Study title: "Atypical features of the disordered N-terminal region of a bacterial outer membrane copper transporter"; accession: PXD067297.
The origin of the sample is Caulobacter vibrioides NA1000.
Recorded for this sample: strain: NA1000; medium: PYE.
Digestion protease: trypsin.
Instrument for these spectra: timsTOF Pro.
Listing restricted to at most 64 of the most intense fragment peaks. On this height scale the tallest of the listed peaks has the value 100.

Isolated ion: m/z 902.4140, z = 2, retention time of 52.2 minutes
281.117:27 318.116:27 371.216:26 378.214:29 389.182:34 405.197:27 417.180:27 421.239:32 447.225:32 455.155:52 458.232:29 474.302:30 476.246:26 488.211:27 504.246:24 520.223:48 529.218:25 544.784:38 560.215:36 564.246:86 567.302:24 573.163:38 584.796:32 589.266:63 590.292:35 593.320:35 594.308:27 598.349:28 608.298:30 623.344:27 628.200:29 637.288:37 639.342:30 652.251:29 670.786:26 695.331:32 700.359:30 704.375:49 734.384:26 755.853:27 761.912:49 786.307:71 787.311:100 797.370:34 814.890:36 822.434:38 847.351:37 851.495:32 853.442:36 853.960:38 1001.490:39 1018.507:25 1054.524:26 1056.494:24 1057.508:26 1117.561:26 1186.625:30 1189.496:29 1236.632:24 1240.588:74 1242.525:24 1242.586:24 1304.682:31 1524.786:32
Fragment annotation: y3+ 455.155; y6+ 786.307; y10+ 1240.588; b3+ 318.116; b4+ 417.180; b5+ 564.246; b9+ 1018.507; b11+ 1186.625; b9-NH3+ 1001.490; b11-H2O++ 584.796; a4+ 389.182
Peptide: AMDVFANLRPAYC(+57.02)FE
Confidence in the match: 0.35
Precursor neutral mass: 1802.813 Da